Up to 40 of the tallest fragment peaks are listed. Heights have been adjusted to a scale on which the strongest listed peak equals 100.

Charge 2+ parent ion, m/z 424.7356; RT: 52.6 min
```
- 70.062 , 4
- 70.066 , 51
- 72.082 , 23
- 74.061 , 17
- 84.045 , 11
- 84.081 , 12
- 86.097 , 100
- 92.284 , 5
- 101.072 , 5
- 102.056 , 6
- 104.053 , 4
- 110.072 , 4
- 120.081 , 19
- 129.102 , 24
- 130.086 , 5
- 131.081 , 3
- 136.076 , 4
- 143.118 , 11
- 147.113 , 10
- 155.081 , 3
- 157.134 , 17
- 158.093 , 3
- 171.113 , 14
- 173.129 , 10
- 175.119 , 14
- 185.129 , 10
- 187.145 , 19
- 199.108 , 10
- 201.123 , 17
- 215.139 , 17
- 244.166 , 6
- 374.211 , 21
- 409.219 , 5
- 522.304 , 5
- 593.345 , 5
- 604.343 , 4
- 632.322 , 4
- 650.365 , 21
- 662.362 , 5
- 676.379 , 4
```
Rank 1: TPGAIAYR
Match probability: 0.99
PTMs: none
Molecular formula: C38H61N11O11
Matched intensity: 56%
Bond coverage: 6 of 7
Measured neutral mass: 847.457 Da
Matched peaks:
mz,ion
70.07,immonium P
74.06,a1
86.10,immonium L/I
136.08,immonium Y
155.08,internal PG
157.13,internal AI-CO
158.09,y1-NH3
171.11,a2
175.12,y1
185.13,internal AI
199.11,b2
374.21,y7++
409.22,y3
522.30,y4
593.35,y5
650.37,y6

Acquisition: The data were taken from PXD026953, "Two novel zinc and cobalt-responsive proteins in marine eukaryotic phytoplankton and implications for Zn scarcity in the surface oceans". Sample conditions: organism: Thalassiosira pseudonana; strain: CCMP1335; material: whole cells; treatment: zinc added (no cobalt); time: log phase; medium: EDTA-buffered trace metal seawater medium. Peptides were produced with trypsin as the protease. Measurements were performed with Q Exactive as the instrument.